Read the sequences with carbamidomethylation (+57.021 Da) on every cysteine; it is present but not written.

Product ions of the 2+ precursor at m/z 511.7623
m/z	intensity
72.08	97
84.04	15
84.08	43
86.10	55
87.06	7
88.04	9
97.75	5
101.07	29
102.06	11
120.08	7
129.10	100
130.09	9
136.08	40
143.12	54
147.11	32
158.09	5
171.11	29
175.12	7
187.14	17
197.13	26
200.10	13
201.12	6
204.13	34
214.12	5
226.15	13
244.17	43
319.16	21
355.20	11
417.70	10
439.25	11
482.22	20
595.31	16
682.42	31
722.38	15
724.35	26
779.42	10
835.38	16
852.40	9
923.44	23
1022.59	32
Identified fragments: [(72.08, "immonium V"), (84.04, "immonium E-H2O"), (84.08, "immonium K-NH3"), (86.10, "immonium L/I"), (88.04, "immonium D"), (101.07, "immonium Q"), (102.06, "immonium E"), (129.10, "y1-H2O+"), (130.09, "y1-NH3+"), (136.08, "immonium Y"), (143.12, "a2+"), (147.11, "y1+"), (171.11, "b2+"), (200.10, "internal AQ"), (204.13, "y2+"), (319.16, "y3+"), (417.70, "y7-H2O++"), (482.22, "y4+"), (595.31, "y5+"), (724.35, "y6+"), (835.38, "y7-NH3+"), (852.40, "y7+"), (923.44, "y8+")]
Candidates, best first:
#1 VAQELYDGK | firm, 99%
Modified residues: none; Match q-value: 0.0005

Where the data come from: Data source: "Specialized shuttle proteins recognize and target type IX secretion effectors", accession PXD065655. Species of origin: Flavobacterium johnsoniae. Sample details: strain: CJ1827 (streptomycin-resistant derivative of ATCC 17061); material: cell lysate; medium: Casitone Yeast Extract (CYE); extract: anti-GFP co-immunoprecipitation after DSSO cross-linking. Protease for the digest: trypsin. The mass spectrometer was Q Exactive Plus. Where isotope peaks gave a fragment's charge, it was converted to its singly charged m/z.